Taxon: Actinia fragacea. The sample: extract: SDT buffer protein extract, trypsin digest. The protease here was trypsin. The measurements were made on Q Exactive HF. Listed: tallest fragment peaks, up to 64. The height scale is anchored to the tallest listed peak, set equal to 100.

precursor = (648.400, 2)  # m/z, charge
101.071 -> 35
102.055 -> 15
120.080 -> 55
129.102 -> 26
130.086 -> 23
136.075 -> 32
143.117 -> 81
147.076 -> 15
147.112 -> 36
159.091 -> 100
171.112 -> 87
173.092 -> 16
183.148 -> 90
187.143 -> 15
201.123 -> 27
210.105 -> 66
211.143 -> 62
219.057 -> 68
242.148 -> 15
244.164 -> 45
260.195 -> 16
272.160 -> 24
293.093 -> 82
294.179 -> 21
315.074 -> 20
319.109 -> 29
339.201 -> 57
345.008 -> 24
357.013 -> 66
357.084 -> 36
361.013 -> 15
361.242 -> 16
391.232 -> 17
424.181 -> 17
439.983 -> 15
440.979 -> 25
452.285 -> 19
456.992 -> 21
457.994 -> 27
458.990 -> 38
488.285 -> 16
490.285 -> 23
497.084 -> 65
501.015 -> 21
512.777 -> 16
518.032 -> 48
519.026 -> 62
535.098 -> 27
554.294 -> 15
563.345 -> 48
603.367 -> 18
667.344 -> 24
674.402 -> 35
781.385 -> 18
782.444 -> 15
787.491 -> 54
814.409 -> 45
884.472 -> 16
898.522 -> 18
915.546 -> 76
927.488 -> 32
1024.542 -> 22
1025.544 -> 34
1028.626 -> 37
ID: GIPLQIALETLK
Confidence in the match: 99%
Formula: C60H106N14O17
Calculated mass: 1294.7860 Da
Matched intensity: 32%
Bonds covered: 10 of 11
Peak assignments:
* 147.112 = y1+
* 260.195 = y2+
* 361.242 = y3+
* 490.285 = y4+
* 603.367 = y5+
* 674.402 = y6+
* 787.491 = y7+
* 915.546 = y8+
* 1028.626 = y9+
* 563.345 = y10++
* 171.112 = b2+
* 129.102 = y1-H2O+
* 130.086 = y1-NH3+
* 898.522 = y8-NH3+
* 143.117 = a2+
* 339.201 = internal PLQ
* 452.285 = internal IPLQ
* 101.071 = immonium Q
* 102.055 = immonium E